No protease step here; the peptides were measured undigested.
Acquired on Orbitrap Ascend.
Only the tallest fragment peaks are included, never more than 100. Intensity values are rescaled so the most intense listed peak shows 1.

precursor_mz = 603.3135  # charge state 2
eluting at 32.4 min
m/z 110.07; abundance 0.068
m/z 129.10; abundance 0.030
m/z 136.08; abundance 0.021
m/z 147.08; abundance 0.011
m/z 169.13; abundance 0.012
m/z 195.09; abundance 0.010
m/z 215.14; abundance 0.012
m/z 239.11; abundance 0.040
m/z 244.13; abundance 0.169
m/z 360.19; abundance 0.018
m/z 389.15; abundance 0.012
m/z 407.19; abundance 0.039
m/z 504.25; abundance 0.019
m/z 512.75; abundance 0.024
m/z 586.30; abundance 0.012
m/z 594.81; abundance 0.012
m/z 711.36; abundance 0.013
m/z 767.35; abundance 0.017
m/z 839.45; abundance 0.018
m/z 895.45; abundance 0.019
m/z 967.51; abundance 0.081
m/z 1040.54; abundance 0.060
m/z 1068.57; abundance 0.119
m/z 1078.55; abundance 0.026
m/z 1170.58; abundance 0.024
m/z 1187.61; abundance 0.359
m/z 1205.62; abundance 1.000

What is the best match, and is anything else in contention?
1. HTQKNRQFF (confidence 99%)

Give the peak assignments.
immonium H 110.07; b2 239.11; y5 711.36; y6 839.45; y7 967.51; b8 1040.54; y8 1068.57; prec 1205.62

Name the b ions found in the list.
b2 and b8.

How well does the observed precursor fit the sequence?
m/z (calc) = 603.3123; error = +1.9 ppm.

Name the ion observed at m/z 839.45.
The peak at m/z 839.45 is assigned to y6, which represents the last 6 residues (KNRQFF), charge 1+.

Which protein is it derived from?
Vacuolar fusion protein CCZ1 homolog (CCZ1, P86791), residues 85 to 93.